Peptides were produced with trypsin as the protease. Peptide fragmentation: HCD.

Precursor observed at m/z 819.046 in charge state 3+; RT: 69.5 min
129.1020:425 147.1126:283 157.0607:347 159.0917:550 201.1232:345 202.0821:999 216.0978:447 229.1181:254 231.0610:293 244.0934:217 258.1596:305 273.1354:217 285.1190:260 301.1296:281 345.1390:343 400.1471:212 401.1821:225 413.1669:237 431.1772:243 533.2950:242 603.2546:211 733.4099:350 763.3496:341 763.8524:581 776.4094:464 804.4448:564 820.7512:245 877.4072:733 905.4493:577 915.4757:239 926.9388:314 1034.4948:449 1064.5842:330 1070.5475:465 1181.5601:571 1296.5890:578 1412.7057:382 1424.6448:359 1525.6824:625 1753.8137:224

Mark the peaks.
147.1126	y(1) +K
776.4094	y(6)
905.4493	y(7) +E
1034.4948	y(8) +E
1181.5601	y(9) +F
1296.5890	y(10) +D
1424.6448	y(11) +Q
1525.6824	y(12) +T
763.3496	y(12)^2+
1753.8137	y(14) +DI
877.4072	y(14)^2+
926.9388	y(15)^2+ +V
202.0821	b(2) +SN
603.2546	b(5) +TNW
129.1020	y(1)-H2O
285.1190	b(3)-H2O
400.1471	b(4)-NH3
201.1232	internal-DI-CO
216.0978	internal-NT
229.1181	internal-DI
244.0934	internal-QD
273.1354	internal-NW-CO
301.1296	internal-NW
345.1390	internal-TQD
401.1821	internal-WVD
159.0917	Imm-W
763.8524	y(12)^2+ 13C

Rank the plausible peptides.
1) SNTNWVDITQDFEEAC[Carbamidomethyl]RELK | 0.99

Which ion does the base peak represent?
The peak at m/z 202.0821 is assigned to b(2), which represents the first 2 residues (SN), charge 1+.

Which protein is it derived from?
N-alpha-acetyltransferase 35, NatC auxiliary subunit (NAA35, Q5VZE5), residues 25 to 44.

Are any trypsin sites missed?
missed=1; after R17.

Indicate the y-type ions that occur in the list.
y1, y6, y7, y8, y9, y10, y11, y12, y14 and y15.